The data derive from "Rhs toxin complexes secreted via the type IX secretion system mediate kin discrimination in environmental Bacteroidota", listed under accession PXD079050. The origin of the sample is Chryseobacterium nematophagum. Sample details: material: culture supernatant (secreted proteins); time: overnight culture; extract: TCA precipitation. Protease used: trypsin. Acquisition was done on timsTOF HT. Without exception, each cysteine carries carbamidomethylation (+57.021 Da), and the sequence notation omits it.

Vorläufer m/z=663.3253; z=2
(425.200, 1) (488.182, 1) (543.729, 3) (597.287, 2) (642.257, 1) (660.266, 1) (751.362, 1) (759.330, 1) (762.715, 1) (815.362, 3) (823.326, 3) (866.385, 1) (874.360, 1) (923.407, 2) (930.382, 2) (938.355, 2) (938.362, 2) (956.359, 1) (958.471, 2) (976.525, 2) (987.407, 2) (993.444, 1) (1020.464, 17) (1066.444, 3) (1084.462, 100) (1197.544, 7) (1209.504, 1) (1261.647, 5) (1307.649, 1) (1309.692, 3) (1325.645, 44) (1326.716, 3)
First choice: KIPGDAM(ox)TAYDK, 99%
Chemical formula: C57H92N14O20S | Intensity explained: 85% | Cleavages seen: 7 of 11 | Residues whose order the peaks leave open: A6-M7, T8-A9, Y10-K12
Peak identities:
(425.200, 1)[y3] (488.182, 1)[int PGDAM(ox)] (543.729, 3)[?] (597.287, 2)[y5] (642.257, 1)[?] (660.266, 1)[?] (751.362, 1)[y7-CH4SO] (759.330, 1)[?] (762.715, 1)[?] (815.362, 3)[y7] (823.326, 3)[?] (866.385, 1)[y8-CH4SO] (874.360, 1)[?] (923.407, 2)[y9-CH4SO] (930.382, 2)[y8] (938.355, 2)[?] (938.362, 2)[?] (956.359, 1)[?] (958.471, 2)[?] (976.525, 2)[?] (987.407, 2)[y9] (993.444, 1)[?] (1020.464, 17)[y10-CH4SO] (1066.444, 3)[y10-H2O] (1084.462, 100)[y10] (1197.544, 7)[y11] (1209.504, 1)[?] (1261.647, 5)[?] (1307.649, 1)[?] (1309.692, 3)[?] (1325.645, 44)[precursor] (1326.716, 3)[?]